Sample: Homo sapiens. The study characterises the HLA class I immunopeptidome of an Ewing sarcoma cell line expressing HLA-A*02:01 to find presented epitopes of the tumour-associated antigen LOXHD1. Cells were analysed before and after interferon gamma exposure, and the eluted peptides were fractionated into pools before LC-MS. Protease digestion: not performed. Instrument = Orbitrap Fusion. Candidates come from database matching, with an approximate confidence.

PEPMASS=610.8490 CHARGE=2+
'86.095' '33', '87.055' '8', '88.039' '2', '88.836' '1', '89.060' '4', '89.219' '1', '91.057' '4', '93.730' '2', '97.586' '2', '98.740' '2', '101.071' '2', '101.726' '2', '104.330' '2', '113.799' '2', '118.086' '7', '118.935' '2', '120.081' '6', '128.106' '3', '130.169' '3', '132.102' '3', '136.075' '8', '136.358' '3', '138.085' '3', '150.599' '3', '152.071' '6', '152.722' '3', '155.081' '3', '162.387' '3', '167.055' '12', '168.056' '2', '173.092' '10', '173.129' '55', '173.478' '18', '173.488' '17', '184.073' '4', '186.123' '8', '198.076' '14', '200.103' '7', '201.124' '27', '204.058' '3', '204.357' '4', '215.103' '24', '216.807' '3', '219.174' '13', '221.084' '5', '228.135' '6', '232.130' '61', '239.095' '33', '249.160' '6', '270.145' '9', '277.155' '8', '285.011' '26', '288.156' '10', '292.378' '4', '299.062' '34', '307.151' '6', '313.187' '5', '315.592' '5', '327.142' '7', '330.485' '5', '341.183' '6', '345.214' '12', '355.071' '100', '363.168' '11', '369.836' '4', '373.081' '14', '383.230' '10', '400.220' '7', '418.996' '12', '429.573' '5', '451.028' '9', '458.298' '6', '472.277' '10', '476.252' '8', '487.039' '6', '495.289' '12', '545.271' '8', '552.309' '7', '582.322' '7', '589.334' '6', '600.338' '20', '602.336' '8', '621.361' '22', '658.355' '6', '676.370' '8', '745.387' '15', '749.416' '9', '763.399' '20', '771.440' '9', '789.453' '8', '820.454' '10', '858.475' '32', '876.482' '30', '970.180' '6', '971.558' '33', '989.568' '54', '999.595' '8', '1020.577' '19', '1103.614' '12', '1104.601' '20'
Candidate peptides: {"SISLAQYLINV": "confident, 99%"}
Mods: none
Molecular formula: C56H93N13O17
Calculated monoisotopic mass: 1219.6812 Da
Mass error: +1.8 ppm
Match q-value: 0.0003
Protein: Poly(rC)-binding protein 2 (PCBP2, Q15366)
Organism: Homo sapiens
Fragment annotation: 86.095: L/I immonium, 87.055: N immonium, 101.071: Q immonium, 118.086: y1, 136.075: Y immonium, 173.129: a2, 200.103: int(AQ), 201.124: b2, 215.103: y2-NH3, 228.135: int(IN), 232.130: y2, 249.160: int(YL-CO), 270.145: b3-H2O, 277.155: int(YL), 288.156: b3, 313.187: int(LAQ), 345.214: y3, 363.168: int(AQY), 383.230: b4-H2O, 400.220: int(SLAQ), 458.298: y4, 472.277: b5, 476.252: int(LAQY), 582.322: b6-H2O, 600.338: b6, 602.336: parent-NH3²⁺, 621.361: y5, 745.387: b7-H2O, 749.416: y6, 763.399: b7, 820.454: y7, 858.475: b8-H2O, 876.482: b8, 971.558: b9-H2O, 989.568: b9, 1020.577: y9, 1103.614: b10